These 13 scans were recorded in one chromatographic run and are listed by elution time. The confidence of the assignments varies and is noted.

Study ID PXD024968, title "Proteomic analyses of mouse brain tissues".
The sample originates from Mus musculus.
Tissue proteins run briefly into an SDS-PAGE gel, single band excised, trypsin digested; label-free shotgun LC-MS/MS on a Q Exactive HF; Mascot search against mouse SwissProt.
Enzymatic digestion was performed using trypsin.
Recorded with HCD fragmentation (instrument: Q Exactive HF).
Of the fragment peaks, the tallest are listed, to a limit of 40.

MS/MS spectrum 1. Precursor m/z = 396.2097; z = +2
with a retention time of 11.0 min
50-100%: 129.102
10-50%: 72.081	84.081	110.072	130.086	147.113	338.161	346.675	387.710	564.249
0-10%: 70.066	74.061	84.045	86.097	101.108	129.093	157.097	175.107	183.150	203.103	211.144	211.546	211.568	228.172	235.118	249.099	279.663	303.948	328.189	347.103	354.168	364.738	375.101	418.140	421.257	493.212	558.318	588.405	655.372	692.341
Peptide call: no reliable match
Measured neutral mass: 790.405 Da

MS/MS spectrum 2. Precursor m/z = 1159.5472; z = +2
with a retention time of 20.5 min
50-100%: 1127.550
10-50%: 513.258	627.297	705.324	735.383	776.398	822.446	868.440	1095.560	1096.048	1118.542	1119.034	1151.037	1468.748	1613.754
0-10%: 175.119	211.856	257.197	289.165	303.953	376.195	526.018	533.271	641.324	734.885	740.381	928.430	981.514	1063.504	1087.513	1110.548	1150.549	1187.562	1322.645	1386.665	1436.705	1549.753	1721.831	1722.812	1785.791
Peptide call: KKM[Oxidation]EGDLNEM[Oxidation]EIQLNHSNR, probability 99%
Measured neutral mass: 2317.080 Da
What each peak is: 1127.55: prec-CH4SO^2, 1613.75: y13, 868.44: y7, 1151.04: prec-NH3^2, 627.30: y5, 705.32: b6, 513.26: y4, 981.51: y8, 1150.55: prec-H2O^2, 740.38: y6, 1322.65: y11-CH4SO, 1386.67: y11, 1785.79: y15, 1110.55: y9, 641.32: b6-CH4SO, 1721.83: y15-CH4SO, 376.20: y3, 289.17: y2, 1063.50: b18-H2O^2, 175.12: y1, 257.20: b2, 533.27: b4

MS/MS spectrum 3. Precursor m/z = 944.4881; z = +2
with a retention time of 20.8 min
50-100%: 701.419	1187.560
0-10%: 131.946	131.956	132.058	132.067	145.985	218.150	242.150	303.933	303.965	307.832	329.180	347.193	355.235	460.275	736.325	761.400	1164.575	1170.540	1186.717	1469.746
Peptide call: unknown
Measured neutral mass: 1886.962 Da

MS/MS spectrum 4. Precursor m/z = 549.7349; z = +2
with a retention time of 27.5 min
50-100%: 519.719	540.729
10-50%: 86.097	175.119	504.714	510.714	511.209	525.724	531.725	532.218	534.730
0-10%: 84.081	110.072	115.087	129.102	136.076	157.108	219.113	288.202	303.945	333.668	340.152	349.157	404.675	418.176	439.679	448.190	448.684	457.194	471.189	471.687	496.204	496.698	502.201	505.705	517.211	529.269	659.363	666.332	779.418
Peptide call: unassigned
Measured neutral mass: 1097.455 Da

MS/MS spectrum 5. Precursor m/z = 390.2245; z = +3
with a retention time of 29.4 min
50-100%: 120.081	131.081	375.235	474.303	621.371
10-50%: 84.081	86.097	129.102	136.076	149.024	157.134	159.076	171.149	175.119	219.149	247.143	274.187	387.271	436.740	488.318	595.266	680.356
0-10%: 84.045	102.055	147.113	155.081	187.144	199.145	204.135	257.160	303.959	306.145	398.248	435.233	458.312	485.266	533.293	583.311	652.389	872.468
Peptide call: no reliable match
Measured neutral mass: 1167.652 Da

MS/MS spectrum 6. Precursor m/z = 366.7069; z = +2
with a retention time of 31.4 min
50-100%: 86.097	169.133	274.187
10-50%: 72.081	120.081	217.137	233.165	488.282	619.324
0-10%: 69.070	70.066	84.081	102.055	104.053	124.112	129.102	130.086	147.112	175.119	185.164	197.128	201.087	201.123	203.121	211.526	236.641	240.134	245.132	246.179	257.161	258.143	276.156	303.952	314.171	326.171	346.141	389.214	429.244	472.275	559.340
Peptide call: not identified
Measured neutral mass: 731.399 Da

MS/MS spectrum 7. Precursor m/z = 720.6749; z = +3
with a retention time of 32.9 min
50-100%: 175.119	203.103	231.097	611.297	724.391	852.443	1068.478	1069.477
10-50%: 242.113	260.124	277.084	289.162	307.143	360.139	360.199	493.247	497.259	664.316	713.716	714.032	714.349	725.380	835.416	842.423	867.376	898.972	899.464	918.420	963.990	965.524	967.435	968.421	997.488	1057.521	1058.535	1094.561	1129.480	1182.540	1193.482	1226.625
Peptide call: unassigned
Measured neutral mass: 2159.003 Da

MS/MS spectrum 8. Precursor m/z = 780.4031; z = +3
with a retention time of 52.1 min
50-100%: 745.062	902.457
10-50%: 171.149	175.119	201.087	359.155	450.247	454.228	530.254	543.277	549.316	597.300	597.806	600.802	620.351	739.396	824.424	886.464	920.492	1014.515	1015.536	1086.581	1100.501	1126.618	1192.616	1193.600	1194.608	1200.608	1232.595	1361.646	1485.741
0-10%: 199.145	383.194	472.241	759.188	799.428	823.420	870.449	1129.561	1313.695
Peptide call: not identified
Measured neutral mass: 2338.187 Da

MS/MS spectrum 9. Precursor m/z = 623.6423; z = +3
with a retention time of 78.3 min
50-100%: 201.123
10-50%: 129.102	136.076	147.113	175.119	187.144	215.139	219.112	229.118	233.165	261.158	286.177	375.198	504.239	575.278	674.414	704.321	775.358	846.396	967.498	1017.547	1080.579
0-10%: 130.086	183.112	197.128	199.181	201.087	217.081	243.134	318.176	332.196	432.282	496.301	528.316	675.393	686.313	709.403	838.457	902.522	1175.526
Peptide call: no reliable match
Measured neutral mass: 1867.905 Da

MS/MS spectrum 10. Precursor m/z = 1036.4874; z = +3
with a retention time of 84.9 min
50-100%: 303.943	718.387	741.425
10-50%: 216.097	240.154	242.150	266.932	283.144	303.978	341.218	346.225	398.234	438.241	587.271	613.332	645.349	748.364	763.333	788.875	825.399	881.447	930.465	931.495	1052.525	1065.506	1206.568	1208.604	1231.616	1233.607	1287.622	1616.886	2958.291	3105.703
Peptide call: not identified
Measured neutral mass: 3106.440 Da

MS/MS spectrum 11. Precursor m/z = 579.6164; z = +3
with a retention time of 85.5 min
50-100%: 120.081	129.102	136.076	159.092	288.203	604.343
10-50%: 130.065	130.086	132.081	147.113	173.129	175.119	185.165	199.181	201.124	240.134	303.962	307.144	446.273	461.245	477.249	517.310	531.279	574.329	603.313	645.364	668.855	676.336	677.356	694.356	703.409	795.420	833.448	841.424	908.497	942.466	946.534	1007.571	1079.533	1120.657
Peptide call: no confident match
Measured neutral mass: 1735.827 Da

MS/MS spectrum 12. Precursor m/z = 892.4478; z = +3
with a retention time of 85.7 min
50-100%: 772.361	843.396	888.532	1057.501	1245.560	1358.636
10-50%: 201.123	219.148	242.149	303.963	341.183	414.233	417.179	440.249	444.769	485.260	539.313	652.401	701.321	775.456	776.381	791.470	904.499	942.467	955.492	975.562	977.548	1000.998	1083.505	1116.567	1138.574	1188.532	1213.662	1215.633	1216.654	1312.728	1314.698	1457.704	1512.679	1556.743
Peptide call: unassigned
Measured neutral mass: 2674.322 Da

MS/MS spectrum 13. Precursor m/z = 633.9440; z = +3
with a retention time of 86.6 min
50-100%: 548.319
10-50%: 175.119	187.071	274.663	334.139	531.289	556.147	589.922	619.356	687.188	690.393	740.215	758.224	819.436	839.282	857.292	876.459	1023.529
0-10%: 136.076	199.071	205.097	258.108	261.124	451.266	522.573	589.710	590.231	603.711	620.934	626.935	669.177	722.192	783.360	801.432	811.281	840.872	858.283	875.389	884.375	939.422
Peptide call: no reliable match
Measured neutral mass: 1898.810 Da